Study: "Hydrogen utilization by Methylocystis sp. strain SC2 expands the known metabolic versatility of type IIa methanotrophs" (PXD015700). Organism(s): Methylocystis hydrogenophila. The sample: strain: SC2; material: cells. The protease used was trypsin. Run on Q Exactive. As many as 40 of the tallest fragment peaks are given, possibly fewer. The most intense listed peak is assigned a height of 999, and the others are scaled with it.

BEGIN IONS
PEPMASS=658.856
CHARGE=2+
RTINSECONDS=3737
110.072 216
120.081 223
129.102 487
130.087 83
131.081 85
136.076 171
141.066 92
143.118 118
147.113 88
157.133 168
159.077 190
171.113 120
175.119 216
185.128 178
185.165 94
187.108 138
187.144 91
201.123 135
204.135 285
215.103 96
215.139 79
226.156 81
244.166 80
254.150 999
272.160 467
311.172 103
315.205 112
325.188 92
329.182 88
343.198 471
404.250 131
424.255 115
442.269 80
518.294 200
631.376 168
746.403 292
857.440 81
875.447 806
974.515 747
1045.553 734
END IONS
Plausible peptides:
1. GTIAVEDINSLKG: almost certain
Modifications: none
Chemical formula: C56H97N15O21
Calculated mass: 1315.6983 Da
Explained intensity: 79%
Bonds covered: 9 of 12
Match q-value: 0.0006
Precursor neutral mass: 1315.697 Da
Annotation: 254.150 -> b(3)-H2O+, 875.447 -> y(8)+, 974.515 -> y(9)+, 1045.553 -> y(10)+, 343.198 -> b(4)+, 272.160 -> b(3)+, 746.403 -> y(7)+, 204.135 -> y(2)+, 518.294 -> y(5)+, 159.077 -> b(2)+, 185.128 -> int(IA), 631.376 -> y(6)+, 157.133 -> int(IA-CO), 187.108 -> y(2)-NH3+, 201.123 -> int(SL), 404.250 -> y(4)+, 171.113 -> int(AV), 143.118 -> int(AV-CO), 424.255 -> b(5)-H2O+, 315.205 -> a(4)+, 141.066 -> b(2)-H2O+, 325.188 -> b(4)-H2O+, 187.144 -> int(TI-CO), 131.081 -> a(2)+, 857.440 -> y(8)-H2O+, 244.166 -> a(3)+, 442.269 -> b(5)+, 215.139 -> int(TI)